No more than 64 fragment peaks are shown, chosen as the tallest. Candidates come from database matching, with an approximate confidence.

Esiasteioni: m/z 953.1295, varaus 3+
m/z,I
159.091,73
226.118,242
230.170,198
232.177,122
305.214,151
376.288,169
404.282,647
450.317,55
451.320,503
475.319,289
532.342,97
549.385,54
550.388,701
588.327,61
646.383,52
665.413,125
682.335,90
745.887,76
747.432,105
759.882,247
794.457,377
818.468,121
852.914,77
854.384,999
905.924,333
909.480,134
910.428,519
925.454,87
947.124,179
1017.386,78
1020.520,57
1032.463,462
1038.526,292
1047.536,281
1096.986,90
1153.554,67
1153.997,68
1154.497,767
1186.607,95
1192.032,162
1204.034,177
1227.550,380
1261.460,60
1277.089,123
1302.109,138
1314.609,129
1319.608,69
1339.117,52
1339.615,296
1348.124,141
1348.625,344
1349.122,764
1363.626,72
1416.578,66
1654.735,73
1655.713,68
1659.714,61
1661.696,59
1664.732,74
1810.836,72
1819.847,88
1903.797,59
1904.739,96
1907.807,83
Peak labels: 159.091 imm(W), 305.214 whole tag, 376.288 a1, 404.282 b1, 451.320 y1, 475.319 b2, 532.342 b3, 550.388 y2, 646.383 b5, 665.413 y3, 747.432 b6, 759.882 b13++, 794.457 y4, 818.468 b7, 852.914 b15++, 905.924 y12++, 909.480 y5, 910.428 b16++, 947.124 p-H2O+++, 1020.520 y6-H2O, 1032.463 b18++, 1038.526 y6, 1047.536 b10, 1096.986 b19++, 1153.554 y7, 1154.497 b20++, 1186.607 b11-NH3, 1192.032 y20++, 1204.034 b21++, 1227.550 y21++, 1339.615 y9, 1654.735 y11, 1810.836 y12, 1819.847 b16
Candidate: [TMTpro]-VAGGGTAGGDRWEGEDEDEDVK[TMTpro] - 99%
Mods: a TMTpro tag on the N-terminus and a TMTpro tag on K22 | Explained intensity: 64% | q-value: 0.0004 | Neutral mass: 2856.367 Da

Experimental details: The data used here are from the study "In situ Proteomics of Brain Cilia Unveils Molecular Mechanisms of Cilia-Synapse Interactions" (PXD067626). Sample: Mus musculus. Sample details: extract: streptavidin-enriched biotinylated proteins; fraction: fraction 1. enzyme=trypsin. Ions fragmented via HCD.